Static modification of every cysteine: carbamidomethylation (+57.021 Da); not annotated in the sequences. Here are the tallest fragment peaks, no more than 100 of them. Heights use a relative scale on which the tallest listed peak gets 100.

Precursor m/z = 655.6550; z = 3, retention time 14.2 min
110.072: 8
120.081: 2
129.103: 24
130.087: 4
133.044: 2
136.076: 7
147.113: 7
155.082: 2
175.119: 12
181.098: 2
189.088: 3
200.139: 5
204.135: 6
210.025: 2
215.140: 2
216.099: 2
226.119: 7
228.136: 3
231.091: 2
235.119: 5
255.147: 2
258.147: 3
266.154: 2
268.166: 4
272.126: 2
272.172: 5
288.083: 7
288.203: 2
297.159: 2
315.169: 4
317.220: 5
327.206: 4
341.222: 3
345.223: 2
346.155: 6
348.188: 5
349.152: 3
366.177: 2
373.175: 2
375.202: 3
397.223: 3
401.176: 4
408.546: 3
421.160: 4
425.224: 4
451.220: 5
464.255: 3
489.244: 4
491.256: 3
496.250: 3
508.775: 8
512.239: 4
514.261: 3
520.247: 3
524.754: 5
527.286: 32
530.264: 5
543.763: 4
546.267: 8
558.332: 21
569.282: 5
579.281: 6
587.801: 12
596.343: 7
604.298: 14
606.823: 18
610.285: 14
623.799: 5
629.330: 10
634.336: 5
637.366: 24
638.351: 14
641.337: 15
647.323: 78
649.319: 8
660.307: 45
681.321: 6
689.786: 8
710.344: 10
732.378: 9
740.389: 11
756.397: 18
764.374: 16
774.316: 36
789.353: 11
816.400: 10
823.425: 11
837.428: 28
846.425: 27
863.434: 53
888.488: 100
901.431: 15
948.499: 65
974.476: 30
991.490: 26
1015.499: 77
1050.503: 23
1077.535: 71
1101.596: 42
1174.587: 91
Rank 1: AKDGDLLDVHHDM[+15.9949]NALGK
How sure: 0.90
Lower-ranked matches: none found
Precursor mass error: +0.5 ppm | Matched intensity: 11% | Cleavages seen: 9 of 17 | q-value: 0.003 | Source protein: Tryptophan synthase beta chain-like PALP domain-containing protein (PPAR00522_LOCUS4657, A0A7S0UPV5) | Protein positions: 80-97 | Measured neutral mass: 1963.943 Da | Residues the ladder does not order: A1-K2, G4-D8, V9-H10, D12-N14
Assigned peaks:
- immonium H, 110.072
- y1-18, 129.103
- y1-17, 130.087
- y1, 147.113
- b2, 200.139
- y2, 204.135
- b3-18, 297.159
- b3, 315.169
- y3, 317.220
- b7-18^2, 348.188
- y8^2, 451.220
- y10^2, 569.282
- y7, 764.374
- b14^2, 789.353
- y8-64, 837.428
- y8, 901.431

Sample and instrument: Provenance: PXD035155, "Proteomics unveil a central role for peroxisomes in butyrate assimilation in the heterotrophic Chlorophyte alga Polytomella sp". Taxonomy: Polytomella sp. SAG 198.80. The study asks which metabolic pathways let the non-photosynthetic green alga Polytomella sp. assimilate butyrate, a volatile fatty acid found in dark fermentation effluents. Cells were grown on acetate or butyrate at 1 gC/L, sampled in exponential phase and compared by label-free quantitative proteomics, with three biological replicates per carbon source. Sample conditions: strain: SAG 198.80; material: cells; medium: HAP medium with acetate (1 gC/L); time: exponential growth phase. Proteolysis: trypsin. Acquired on Q Exactive HF.